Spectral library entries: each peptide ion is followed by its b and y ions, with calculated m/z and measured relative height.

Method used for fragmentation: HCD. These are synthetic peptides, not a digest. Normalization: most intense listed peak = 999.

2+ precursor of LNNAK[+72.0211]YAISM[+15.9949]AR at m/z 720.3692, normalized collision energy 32
  {175.1190, 672} [y1]
  {228.1343, 198} [b2]
  {246.1561, 154} [y2]
  {342.1772, 20} [b3]
  {480.2235, 424} [y4]
  {524.2771, 14} [b9^2+]
  {593.3076, 556} [y5]
  {664.3447, 510} [y6]
  {776.3937, 659} [b6]
  {827.4080, 999} [y7]
  {847.4308, 86} [b7]
  {1027.5240, 199} [y8]
  {1098.5612, 176} [y9]

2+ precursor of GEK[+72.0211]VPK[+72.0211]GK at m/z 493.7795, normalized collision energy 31
  {147.1128, 91} [y1]
  {187.0713, 132} [b2]
  {204.1343, 67} [y2]
  {251.1552, 4} [y4^2+]
  {387.1874, 490} [b3]
  {400.7475, 46} [y6^2+]
  {404.2504, 73} [y3]
  {465.2687, 1} [y7^2+]
  {486.2558, 37} [b4]
  {501.3031, 999} [y4]
  {600.3715, 312} [y5]
  {783.4247, 6} [b6]
  {800.4876, 137} [y6]
  {840.4462, 1} [b7]

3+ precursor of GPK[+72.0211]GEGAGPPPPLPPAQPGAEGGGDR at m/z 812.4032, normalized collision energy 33
  {155.0815, 23} [b2]
  {175.1190, 130} [y1]
  {355.1976, 308} [b3]
  {363.6745, 22} [b8^2+]
  {408.1858, 86} [y9^2+]
  {412.2009, 203} [b9^2+]
  {460.7272, 112} [b10^2+]
  {461.2103, 72} [y5]
  {541.2617, 23} [b5]
  {556.2599, 69} [y12^2+]
  {590.2529, 28} [y6]
  {604.7864, 999} [y13^2+]
  {718.3115, 75} [y8]
  {726.3417, 196} [b8]
  {758.3812, 78} [y16^2+]
  {815.3642, 575} [y9]
  {823.3945, 46} [b9]
  {920.4472, 31} [b10]
  {943.4228, 73} [y10]
  {1014.4599, 68} [y11]
  {1111.5127, 257} [y12]
  {1208.5654, 402} [y13]
  {1227.6368, 253} [b13]
  {1418.7023, 53} [y15]
  {1515.7550, 27} [y16]

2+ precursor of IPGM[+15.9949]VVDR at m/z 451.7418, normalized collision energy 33
  {175.1190, 999} [y1]
  {211.1441, 40} [b2]
  {290.1459, 127} [y2]
  {389.2143, 316} [y3]
  {488.2827, 178} [y4]
  {692.3396, 656} [y6]
  {789.3923, 310} [y7]